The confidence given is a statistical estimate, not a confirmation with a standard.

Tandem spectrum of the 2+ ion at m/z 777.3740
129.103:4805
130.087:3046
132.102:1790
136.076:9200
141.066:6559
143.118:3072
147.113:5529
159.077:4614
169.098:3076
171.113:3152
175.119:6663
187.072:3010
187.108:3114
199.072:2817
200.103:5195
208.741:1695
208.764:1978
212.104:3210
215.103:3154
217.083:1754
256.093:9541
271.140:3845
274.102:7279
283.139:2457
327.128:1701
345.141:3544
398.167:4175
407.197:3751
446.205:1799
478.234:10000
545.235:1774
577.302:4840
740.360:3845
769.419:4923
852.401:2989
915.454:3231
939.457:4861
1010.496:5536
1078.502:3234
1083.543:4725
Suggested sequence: GTDAAQAAQYVAMEK
Probability: 99%
Modified residues: none
Theoretical neutral mass: 1552.7192 Da
Bonds covered: 10 of 14
Marked peaks: y1-H2O (129.103), y1-NH3 (130.087), imm Y (136.076), b2-H2O (141.066), int(VA-CO) (143.118), y1 (147.113), b2 (159.077), int(VA) (171.113), int(DA) (187.072), int(TD-H2O) (199.072), int(AQ) (200.103), int(TD) (217.083), b3-H2O (256.093), int(AAQ) (271.140), b3 (274.102), b4-H2O (327.128), b4 (345.141), b5-H2O (398.167), y3 (407.197), y4 (478.234), y5 (577.302), y6 (740.360), y8 (939.457), y9 (1010.496)

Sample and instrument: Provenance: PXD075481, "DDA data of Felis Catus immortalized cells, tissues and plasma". The specimen is from Felis catus. The peptides come from proteins digested with trypsin. Fragmentation: HCD; instrument: Q Exactive HF.